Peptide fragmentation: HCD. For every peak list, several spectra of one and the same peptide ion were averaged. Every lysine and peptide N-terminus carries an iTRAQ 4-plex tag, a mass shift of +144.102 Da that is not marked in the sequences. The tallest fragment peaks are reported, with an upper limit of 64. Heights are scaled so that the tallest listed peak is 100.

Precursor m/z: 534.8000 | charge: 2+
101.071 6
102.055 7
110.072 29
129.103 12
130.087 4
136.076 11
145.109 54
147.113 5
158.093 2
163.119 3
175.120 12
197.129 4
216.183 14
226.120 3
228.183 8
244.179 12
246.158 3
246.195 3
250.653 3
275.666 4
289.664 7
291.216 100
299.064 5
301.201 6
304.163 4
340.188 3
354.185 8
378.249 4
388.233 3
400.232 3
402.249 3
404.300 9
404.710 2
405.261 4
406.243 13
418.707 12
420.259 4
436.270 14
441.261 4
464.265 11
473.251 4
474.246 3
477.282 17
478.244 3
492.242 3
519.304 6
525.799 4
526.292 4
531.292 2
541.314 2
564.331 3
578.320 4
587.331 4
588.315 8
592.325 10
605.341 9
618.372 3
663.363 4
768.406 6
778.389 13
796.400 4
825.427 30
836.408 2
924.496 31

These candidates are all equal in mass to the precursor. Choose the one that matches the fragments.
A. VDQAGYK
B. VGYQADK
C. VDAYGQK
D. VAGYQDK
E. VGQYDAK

Chosen: B (VGYQADK).

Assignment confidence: high
Ion assignments: 291.216 = y1+; 406.243 = y2+; 477.282 = y3+; 605.341 = y4+; 768.406 = y5+; 825.427 = y6+; 244.179 = b1+; 301.201 = b2+; 464.265 = b3+; 592.325 = b4+; 663.363 = b5+; 778.389 = b6+; 388.233 = y2-H2O+; 587.331 = y4-H2O+; 588.315 = y4-NH3+; 216.183 = a1+; 436.270 = a3+; 564.331 = a4+; 525.799 = p-H2O++; 526.292 = p-NH3++; 101.071 = imm Q; 136.076 = imm Y; 145.109 = intact tag